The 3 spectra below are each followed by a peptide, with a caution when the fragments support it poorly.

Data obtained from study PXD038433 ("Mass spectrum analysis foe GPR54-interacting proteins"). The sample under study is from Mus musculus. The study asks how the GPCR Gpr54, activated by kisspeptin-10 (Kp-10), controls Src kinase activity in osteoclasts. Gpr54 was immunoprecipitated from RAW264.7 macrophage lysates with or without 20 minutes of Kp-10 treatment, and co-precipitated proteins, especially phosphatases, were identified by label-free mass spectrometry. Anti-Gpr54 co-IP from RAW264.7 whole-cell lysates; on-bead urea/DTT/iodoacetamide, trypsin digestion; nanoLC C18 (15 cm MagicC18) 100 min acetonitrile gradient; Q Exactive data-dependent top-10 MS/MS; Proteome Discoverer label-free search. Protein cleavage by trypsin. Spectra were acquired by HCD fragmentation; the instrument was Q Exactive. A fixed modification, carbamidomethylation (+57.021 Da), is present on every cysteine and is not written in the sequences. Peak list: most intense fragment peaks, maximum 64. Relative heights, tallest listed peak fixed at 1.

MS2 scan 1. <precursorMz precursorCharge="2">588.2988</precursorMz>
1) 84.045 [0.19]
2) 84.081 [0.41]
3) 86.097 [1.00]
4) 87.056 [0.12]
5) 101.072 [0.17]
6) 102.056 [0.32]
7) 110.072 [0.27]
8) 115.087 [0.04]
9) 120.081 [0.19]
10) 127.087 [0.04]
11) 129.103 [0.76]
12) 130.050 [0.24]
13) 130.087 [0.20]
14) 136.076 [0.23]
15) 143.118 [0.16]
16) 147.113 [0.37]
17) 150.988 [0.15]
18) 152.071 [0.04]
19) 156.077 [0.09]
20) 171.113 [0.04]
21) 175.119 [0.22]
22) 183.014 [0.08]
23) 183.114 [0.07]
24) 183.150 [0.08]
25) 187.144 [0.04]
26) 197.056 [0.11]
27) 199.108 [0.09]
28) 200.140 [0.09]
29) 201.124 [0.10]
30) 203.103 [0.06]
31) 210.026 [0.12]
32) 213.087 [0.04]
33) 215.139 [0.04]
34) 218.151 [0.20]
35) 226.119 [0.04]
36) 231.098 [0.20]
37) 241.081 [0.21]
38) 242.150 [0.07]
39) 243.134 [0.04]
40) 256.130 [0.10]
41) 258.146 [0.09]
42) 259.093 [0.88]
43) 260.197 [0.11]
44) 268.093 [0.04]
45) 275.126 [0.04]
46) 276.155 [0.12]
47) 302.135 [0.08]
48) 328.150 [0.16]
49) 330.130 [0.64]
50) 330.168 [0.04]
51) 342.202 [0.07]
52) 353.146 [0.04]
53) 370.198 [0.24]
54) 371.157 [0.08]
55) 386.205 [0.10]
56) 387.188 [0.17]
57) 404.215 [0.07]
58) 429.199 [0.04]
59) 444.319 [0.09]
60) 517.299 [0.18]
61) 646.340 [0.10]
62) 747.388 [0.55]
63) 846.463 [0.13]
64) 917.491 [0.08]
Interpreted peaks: 84.045: imm E-H2O | 84.081: imm K-NH3 | 86.097: imm L/I | 101.072: imm Q | 102.056: a1 | 129.103: y1-H2O | 130.050: b1 | 130.087: y1-NH3 | 143.118: int. AV-CO | 147.113: y1 | 171.113: int. AV | 183.114: int. VT-H2O | 201.124: int. VT | 215.139: int. EI-CO | 231.098: a2 | 241.081: b2-H2O | 242.150: int. IQ | 243.134: int. EI | 258.146: y2-H2O | 259.093: b2 | 276.155: y2 | 302.135: a3 | 330.130: b3 | 330.168: int. VTE | 386.205: y3-H2O | 387.188: y3-NH3 | 404.215: y3 | 429.199: b4 | 517.299: y4 | 646.340: y5 | 747.388: y6 | 846.463: y7 | 917.491: y8
Match: (+27.99)-TEAVTEIQEK, 90%

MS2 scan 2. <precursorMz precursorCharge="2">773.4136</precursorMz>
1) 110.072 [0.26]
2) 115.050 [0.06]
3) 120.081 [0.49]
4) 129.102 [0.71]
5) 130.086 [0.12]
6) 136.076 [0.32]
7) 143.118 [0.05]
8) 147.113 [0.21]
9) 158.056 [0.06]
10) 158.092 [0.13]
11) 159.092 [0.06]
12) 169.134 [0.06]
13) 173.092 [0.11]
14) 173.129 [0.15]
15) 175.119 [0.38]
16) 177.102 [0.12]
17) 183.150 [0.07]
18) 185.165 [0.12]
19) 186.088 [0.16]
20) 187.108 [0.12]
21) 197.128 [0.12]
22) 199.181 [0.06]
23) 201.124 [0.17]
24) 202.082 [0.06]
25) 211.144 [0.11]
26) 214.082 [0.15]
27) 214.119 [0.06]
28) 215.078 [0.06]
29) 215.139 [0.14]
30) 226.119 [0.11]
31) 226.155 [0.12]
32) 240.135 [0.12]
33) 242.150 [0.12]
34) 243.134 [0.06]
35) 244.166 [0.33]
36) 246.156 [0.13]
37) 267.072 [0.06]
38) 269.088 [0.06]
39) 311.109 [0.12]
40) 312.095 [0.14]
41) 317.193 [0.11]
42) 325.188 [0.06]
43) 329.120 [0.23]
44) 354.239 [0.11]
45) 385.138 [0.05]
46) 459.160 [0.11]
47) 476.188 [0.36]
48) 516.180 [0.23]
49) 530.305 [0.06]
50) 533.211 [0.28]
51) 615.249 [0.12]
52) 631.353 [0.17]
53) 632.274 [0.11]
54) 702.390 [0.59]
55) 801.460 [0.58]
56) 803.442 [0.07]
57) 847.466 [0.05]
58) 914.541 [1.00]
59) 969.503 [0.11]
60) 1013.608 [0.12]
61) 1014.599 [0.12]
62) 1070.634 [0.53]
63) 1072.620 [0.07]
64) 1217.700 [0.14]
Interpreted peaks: 120.081: imm F | 158.056: b1 | 158.092: y1-NH3 | 173.092: int. AT | 175.119: y1 | 214.119: int. NV | 215.078: b2 | 242.150: int. VAA | 246.156: y2 | 311.109: b3-H2O | 312.095: b3-NH3 | 317.193: y3 | 329.120: b3 | 459.160: b4-NH3 | 476.188: b4 | 516.180: b5-NH3 | 530.305: y5 | 533.211: b5 | 615.249: b6-NH3 | 631.353: y6 | 632.274: b6 | 702.390: y7 | 801.460: y8 | 914.541: y9 | 1013.608: y10 | 1070.634: y11 | 1217.700: y12
Match: (+43.01)-NGNFGVLVATNVAAR, 60% or another sequence or form, 40%

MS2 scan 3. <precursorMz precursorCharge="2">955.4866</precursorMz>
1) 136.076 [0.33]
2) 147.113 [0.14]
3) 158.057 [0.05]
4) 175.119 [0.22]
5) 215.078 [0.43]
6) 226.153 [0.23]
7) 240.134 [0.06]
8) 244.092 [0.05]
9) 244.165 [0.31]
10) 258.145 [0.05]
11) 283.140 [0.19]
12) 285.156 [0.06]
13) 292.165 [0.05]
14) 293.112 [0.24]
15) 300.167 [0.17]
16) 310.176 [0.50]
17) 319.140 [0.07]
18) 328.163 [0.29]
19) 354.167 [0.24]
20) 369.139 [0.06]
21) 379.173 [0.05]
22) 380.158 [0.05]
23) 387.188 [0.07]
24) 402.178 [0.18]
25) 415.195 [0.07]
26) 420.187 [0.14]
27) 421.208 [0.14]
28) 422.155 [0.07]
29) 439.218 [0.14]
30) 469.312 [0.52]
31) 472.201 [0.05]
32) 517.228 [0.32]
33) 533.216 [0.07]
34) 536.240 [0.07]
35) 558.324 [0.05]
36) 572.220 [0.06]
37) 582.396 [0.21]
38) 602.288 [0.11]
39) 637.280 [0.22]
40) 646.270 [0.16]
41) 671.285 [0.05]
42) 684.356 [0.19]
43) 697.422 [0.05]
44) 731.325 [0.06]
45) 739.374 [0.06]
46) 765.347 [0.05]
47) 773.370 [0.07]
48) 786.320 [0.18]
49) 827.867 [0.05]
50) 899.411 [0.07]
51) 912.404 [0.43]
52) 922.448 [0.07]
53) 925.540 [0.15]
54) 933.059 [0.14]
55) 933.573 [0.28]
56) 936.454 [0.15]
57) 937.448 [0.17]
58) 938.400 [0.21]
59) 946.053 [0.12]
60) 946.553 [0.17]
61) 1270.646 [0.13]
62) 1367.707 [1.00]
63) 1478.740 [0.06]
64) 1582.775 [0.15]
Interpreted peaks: 147.113: y1 | 158.057: b1 | 215.078: b2 | 226.153: y2-H2O | 240.134: int. GLS-H2O | 244.165: y2 | 258.145: int. GLS | 300.167: a3 | 328.163: b3 | 415.195: b4 | 469.312: y4 | 572.220: int. PSEEE | 582.396: y5 | 671.285: int. PSEEEV | 684.356: y12++ | 697.422: y6 | 739.374: y13-H2O++ | 925.540: y8 | 1270.646: y11 | 1367.707: y12 | 1478.740: y13-NH3 | 1582.775: y14
Match: (+43.01)-NGLSQPSEEEVDIPKPK, 85% or another sequence or form, 15%